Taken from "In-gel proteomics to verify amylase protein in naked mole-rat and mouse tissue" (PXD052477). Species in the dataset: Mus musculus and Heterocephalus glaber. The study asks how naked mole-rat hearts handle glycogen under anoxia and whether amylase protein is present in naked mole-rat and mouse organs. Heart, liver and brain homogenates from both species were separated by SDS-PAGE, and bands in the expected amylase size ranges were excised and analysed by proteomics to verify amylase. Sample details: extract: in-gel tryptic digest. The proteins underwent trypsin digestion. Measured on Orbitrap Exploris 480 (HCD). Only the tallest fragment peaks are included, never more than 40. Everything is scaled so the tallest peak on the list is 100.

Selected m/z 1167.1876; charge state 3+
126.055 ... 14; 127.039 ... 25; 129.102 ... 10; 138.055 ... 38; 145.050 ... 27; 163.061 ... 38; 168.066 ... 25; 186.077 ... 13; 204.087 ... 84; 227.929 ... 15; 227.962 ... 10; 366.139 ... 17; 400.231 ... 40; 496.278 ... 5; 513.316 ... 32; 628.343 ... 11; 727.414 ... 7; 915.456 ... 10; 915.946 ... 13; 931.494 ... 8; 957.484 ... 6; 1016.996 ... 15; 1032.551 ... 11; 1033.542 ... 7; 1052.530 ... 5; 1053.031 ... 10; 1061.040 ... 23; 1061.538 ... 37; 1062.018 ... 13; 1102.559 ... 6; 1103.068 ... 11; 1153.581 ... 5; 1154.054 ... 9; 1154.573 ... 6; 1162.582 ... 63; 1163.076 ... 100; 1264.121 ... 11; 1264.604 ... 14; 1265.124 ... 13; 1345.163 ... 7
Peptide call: YKPELSAAN(HexNAc2Hex6)DTGFVDIPQR (90%)
Modifications: an N-glycan of composition HexNAc2Hex6 on N9; Formula: C146H231N27O71; Monoisotopic mass: 3498.5295 Da; Precursor mass error: +3.3 ppm; Neutral mass: 3498.541 Da; Order not fixed by the main ion series: Y1-K2, P3-D10, G12-F13, P17-R19
Fragment matches:
ox HexNAc fragment 138.055
ox HexNAc-2H2O 168.066
ox HexNAc-H2O 186.077
ox HexNAc 204.087
ox HexHexNAc 366.139
y_3 400.231
y_4 513.316
y_5 628.343
y_6 727.414
y_17(2+) 915.456
y_8 931.494
y_9 1032.551
Y0(2+) 1061.040
Y0(2+) 13C 1061.538
Y1(2+) 1162.582
Y1(2+) 13C 1163.076
Y2(2+) 1264.121